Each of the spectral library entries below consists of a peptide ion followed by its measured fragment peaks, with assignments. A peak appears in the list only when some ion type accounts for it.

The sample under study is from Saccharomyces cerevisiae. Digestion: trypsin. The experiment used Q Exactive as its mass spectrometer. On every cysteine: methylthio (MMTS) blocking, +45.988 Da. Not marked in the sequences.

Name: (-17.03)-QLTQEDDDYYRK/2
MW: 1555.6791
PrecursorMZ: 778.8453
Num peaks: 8
129.102 39 y1-18
230.113 41 internal TQ
303.213 23 y2
326.169 36 b3
629.336 42 y4
859.396 40 y6
974.419 81 y7
1103.459 100 y8
Match confidence: 0.99

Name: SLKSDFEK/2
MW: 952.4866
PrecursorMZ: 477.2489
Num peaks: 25
84.045 28 immonium E-18
84.081 57 immonium K-17
86.097 76 immonium L/I
88.040 5 immonium D
101.108 2 immonium K
102.055 29 immonium E
120.081 16 immonium F
129.102 100 y1-18
130.086 20 y1-17
147.112 34 y1
173.128 80 a2
201.123 12 b2
258.144 5 y2-18
276.155 3 y2
331.160 3 b6-17^2
368.681 6 y6-17^2
377.192 12 y6^2
423.223 13 y3
433.732 3 y7^2
531.278 5 b5
538.255 3 y4
607.270 9 y5-18
625.282 39 y5
735.362 3 y6-18
753.373 34 y6
Match confidence: 0.99